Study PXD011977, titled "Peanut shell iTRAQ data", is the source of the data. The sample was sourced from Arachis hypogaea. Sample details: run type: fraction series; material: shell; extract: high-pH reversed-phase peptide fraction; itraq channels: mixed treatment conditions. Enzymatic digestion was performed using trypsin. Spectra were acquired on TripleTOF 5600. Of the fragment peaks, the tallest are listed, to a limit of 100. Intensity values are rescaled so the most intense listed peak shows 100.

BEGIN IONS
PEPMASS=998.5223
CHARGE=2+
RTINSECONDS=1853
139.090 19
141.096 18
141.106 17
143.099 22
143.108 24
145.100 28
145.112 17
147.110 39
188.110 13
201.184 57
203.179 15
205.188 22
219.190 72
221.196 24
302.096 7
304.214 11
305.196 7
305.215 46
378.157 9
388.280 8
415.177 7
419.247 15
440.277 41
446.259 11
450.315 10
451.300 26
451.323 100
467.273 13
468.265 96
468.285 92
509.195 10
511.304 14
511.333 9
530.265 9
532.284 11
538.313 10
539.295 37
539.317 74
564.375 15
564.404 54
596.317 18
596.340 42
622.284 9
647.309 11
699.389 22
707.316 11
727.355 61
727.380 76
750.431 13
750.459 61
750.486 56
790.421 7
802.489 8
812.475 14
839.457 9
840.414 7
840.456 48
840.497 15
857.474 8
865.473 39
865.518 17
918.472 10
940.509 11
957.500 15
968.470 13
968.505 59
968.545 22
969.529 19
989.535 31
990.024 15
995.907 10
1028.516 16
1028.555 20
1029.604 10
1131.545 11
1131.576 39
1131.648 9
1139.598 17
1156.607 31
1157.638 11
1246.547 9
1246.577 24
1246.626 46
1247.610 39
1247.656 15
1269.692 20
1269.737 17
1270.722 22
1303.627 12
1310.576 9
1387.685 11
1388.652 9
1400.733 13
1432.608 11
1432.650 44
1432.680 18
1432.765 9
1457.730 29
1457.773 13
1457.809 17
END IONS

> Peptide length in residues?
12 residues in total.

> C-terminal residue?
K, that is, lysine.

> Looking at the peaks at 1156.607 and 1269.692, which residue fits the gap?
Here the gap is 113.085, a match for leucine or isoleucine (L/I) with its residue mass of 113.084.

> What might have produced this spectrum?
{"[iTRAQ8plex]-YAGMLQYDGELK[iTRAQ8plex]": 0.99}

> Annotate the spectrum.
302.096 internal-DGE; 305.215 tag ion; 440.277 a1; 451.323 y1; 468.285 b1; 539.317 b2; 564.404 y2; 596.340 b3; 727.380 b4; 750.459 y4; 840.456 b5; 968.505 b6; 989.535 parent-H2O(2+); 990.024 parent-NH3(2+); 1028.555 y6; 1131.576 b7; 1139.598 y7-NH3; 1156.607 y7; 1246.626 b8; 1269.692 y8; 1303.627 b9; 1400.733 y9; 1432.680 b10; 1457.773 y10

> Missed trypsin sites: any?
It has none.